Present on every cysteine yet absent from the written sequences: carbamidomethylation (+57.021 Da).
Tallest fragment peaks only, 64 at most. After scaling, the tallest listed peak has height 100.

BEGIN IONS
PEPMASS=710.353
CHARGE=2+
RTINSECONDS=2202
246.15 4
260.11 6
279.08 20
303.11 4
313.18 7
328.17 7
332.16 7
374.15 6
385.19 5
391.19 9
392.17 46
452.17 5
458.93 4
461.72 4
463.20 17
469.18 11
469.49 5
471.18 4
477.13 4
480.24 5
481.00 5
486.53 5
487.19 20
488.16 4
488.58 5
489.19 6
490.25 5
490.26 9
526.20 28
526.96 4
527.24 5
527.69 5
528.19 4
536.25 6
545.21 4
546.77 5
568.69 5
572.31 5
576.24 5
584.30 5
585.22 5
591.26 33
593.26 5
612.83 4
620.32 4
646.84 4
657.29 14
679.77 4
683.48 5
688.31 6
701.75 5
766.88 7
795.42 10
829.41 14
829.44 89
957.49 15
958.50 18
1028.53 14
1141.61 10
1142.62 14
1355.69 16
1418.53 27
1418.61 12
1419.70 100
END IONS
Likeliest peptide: M[Oxidation]MIAQPLEVTDR
P(correct): 75%
Runners-up: MM[Oxidation]IAQPLEVTDR, probability 25%
These differ only in where the modification sits.
Protein match: Small ribosomal subunit protein uS9 (rpsI, B8H554) | Protein's organism: Caulobacter vibrioides
Matched peaks (top candidate): 279.08: b2, 328.17: b3-CH4SO, 374.15: b3-H2O, 391.19: y3, 392.17: b3, 463.20: b4, 490.26: y4, 591.26: b5, 688.31: b6, 829.44: y7, 957.49: y8, 1028.53: y9, 1141.61: y10, 1142.62: y10 iso1, 1419.70: prec

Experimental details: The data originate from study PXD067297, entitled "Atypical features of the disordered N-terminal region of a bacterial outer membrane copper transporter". The sample originates from Caulobacter vibrioides NA1000. Experimental condition: strain: NA1000; medium: PYE. The protease used was trypsin. MS instrument: timsTOF Pro.